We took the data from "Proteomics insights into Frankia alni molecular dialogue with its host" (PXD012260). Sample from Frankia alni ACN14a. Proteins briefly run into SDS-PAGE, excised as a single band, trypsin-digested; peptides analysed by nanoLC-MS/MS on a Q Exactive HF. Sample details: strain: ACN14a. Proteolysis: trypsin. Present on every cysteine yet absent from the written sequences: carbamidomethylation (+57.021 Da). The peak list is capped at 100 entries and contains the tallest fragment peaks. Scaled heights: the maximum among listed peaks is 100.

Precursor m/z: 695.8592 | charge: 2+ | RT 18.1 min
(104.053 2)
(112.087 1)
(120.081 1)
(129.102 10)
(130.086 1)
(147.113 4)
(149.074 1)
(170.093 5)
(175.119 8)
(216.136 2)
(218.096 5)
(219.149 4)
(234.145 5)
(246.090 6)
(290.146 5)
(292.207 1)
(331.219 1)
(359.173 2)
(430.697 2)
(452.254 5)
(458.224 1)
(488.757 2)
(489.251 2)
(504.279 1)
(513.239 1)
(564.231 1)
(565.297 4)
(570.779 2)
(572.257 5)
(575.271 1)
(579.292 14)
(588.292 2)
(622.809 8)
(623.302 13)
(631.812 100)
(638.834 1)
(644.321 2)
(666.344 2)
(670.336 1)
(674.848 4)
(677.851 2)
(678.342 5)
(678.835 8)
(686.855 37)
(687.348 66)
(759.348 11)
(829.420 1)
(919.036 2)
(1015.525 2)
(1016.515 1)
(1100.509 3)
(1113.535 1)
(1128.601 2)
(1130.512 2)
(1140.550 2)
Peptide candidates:
1) NMLERDRLESK - 0.99
Modified residues: none
Intensity explained: 49%
Cleavages seen: 9 of 10
Source protein: 1L-myo-inositol-1-phosphate synthase (FRAAL6860, Q0RAQ7)
Order taken from the database: L8-E9
Annotated peaks: 104.05 (immonium M); 112.09 (immonium R-NH3); 129.10 (y1-H2O); 130.09 (y1-NH3); 147.11 (y1); 216.14 (y2-H2O); 218.10 (a2); 234.15 (y2); 246.09 (b2); 359.17 (b3); 452.25 (y7^2+); 458.22 (b7^2+); 570.78 (b9-NH3^2+); 579.29 (b9^2+); 622.81 (b10^2+); 638.83 (y10^2+); 644.32 (b5); 686.86 (prec-H2O^2+); 687.35 (prec-NH3^2+); 759.35 (b6); 1015.53 (y8-NH3); 1128.60 (y9-NH3); 1140.55 (b9-NH3)